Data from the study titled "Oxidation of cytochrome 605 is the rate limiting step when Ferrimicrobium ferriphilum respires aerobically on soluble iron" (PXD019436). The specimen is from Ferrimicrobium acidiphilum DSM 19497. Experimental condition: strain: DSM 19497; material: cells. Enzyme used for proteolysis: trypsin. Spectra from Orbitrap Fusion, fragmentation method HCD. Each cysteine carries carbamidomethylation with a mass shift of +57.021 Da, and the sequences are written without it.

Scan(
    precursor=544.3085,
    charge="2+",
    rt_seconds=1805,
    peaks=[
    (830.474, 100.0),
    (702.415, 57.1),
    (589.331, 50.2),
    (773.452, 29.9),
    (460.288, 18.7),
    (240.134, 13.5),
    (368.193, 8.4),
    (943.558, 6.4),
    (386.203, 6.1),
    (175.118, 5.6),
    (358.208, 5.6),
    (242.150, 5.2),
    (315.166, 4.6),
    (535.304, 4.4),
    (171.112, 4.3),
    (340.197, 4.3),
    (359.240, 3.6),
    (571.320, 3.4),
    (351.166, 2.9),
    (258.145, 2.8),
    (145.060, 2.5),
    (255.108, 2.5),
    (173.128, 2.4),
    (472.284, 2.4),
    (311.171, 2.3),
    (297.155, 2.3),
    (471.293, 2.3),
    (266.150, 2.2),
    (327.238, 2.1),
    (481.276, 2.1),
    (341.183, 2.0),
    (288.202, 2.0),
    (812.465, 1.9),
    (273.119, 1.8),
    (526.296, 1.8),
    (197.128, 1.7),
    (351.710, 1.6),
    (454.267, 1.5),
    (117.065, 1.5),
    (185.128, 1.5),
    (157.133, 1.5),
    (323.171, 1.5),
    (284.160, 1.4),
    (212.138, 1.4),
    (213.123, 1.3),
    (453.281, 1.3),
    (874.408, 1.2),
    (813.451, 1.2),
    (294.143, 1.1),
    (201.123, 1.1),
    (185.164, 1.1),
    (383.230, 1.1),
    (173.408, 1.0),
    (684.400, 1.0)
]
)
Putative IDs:
#1 GSLGAIETAIR 0.99
Elemental formula: C46H82N14O16
Backbone bonds with an ion: 9 of 10
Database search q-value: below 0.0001
Source protein: Ribosome-recycling factor (frr, A0A0D8FWE9)
Protein's organism: Ferrimicrobium acidiphilum
Precursor neutral mass: 1086.602 Da
Residues whose order the peaks leave open: G1-S2
Interpreted peaks:
ion	m/z
a2	117.065
b2	145.060
internal AI-CO	157.133
internal LG	171.112
internal SL-CO	173.128
y1	175.118
internal AI	185.128
internal SL	201.123
b3-H2O	240.134
internal LGA	242.150
b3	258.145
y2	288.202
b4-H2O	297.155
b4	315.166
y6²⁺	351.710
a5	358.208
y3	359.240
b5-H2O	368.193
b5	386.203
y4	460.288
y9²⁺	472.284
b6-H2O	481.276
precursor-H2O²⁺	535.304
y5-H2O	571.320
y5	589.331
y6-H2O	684.400
y6	702.415
y7	773.452
y8-H2O	812.465
y8-NH3	813.451
y8	830.474
y9	943.558